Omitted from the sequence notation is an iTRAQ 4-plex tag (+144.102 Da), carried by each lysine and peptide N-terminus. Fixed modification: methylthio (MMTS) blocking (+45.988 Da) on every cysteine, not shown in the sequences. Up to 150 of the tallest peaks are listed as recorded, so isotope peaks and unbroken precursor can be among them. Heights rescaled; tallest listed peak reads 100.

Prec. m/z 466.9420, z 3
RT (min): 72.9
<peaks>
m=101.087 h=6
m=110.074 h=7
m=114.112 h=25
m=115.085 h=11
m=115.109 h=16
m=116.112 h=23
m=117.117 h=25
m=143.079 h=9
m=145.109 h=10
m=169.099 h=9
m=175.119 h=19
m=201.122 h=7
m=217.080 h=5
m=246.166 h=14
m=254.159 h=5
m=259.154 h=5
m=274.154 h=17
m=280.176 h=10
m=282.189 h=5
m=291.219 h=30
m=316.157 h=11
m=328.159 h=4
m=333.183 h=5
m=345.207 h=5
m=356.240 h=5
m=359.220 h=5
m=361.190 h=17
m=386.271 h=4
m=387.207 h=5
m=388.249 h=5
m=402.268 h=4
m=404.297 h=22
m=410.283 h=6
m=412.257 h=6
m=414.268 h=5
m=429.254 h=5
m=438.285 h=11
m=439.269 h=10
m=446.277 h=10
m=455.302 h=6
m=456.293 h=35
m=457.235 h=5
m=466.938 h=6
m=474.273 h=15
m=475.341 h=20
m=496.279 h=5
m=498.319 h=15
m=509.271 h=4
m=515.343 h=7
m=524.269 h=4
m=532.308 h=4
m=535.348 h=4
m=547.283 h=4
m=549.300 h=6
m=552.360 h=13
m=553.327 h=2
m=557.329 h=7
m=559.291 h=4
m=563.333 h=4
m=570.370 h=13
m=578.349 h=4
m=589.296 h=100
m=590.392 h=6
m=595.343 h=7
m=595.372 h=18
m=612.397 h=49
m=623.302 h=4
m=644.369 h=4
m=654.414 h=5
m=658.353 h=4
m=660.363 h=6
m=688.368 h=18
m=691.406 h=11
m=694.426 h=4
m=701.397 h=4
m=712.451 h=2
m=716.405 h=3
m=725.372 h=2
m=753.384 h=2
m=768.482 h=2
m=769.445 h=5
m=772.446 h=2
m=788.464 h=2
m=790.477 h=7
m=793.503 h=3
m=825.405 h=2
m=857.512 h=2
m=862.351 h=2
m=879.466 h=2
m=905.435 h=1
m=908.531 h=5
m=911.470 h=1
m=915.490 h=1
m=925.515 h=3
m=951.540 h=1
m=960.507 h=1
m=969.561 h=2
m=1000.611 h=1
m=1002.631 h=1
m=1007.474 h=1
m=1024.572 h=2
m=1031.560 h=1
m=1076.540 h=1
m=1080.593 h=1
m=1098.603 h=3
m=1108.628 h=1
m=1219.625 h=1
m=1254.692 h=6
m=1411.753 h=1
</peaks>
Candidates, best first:
1. ESLDVVPAIRR (very strong, 99%)
Modified residues: only the fixed ones; Matched intensity: 47%; Bonds covered: 8 of 10; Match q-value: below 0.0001; Protein: Glutamyl-tRNA reductase (hemA, A0A2W1K2F3); Residues: 357-367
Assigned peaks:
589.296 → b4
612.397 → y5
114.112 → tag reporter
117.117 → tag reporter
116.112 → tag reporter
175.119 → y1
595.372 → y5-NH3
688.368 → b5
361.190 → b2
274.154 → b1
115.109 → tag reporter
498.319 → y4-NH3
474.273 → b3
438.285 → internal PAIR
145.109 → tag ion
446.277 → a3
515.343 → y4
356.240 → y6²⁺
908.531 → y8-NH3
333.183 → a2
563.333 → y10²⁺
694.426 → y6-NH3
793.503 → y7-NH3

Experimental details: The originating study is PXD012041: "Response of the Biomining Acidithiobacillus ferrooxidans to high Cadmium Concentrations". In terms of species, the sample is from Acidithiobacillus ferrooxidans ATCC 53993. Cells washed, sonicated; proteins precipitated, reduced (TCEP), alkylated (MMTS), trypsin-digested, iTRAQ 4-plex labelled (114 control, 115 adapted 100 mM CdSO4, 116 75 mM CdSO4 shock), pooled; nanoLC C18 250 min gradient, TripleTOF 5600 IDA. enzyme=trypsin. Instrument | TripleTOF 5600.